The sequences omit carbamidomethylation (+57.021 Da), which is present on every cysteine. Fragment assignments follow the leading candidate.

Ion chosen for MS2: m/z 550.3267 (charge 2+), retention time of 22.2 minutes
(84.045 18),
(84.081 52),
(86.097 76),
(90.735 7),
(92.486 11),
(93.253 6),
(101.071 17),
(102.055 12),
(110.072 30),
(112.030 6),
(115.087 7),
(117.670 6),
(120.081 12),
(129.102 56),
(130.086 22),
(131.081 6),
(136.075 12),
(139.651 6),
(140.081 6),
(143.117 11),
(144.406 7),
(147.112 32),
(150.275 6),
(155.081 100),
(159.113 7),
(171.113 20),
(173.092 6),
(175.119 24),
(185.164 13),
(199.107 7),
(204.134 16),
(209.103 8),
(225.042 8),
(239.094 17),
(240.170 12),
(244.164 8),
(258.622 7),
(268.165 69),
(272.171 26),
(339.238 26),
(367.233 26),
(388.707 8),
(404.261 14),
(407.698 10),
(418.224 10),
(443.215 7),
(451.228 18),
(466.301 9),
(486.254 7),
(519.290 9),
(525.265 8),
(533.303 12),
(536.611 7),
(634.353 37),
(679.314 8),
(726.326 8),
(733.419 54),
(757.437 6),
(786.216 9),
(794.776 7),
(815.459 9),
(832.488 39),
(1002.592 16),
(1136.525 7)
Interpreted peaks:
147.112 → y1 +K
404.261 → y3 +TR
533.303 → y4 +E
634.353 → y5 +T
733.419 → y6 +V
832.488 → y7 +V
1002.592 → y9 +GI
155.081 → b2 +PG
268.165 → b3 +I
367.233 → b4 +V
466.301 → b5 +V
129.102 → y1-H2O
130.086 → y1-NH3
815.459 → y7-NH3
240.170 → a3
339.238 → a4
143.117 → int(GI-CO)
171.113 → int(GI)
84.045 → imm. E-H2O
84.081 → imm. K-NH3
86.097 → imm. L/I
102.055 → imm. E
Peptide call: PGIVVTETRK
How sure: 99%
Modifications: none
Elemental formula: C48H86N14O15
Cleavages seen: 8 of 9
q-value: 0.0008
Neutral mass: 1098.639 Da

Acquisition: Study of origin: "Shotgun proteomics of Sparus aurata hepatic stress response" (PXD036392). Sampled organism(s): Sparus aurata. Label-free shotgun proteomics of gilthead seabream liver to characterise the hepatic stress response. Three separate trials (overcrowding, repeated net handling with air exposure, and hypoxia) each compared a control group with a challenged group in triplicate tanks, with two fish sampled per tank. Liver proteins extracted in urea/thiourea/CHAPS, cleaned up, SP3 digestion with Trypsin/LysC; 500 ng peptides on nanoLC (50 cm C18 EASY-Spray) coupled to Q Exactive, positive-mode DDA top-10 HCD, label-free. Experimental condition: material: liver; trial: net handling; time: 45 days. Protease used: trypsin. These spectra were measured on Q Exactive.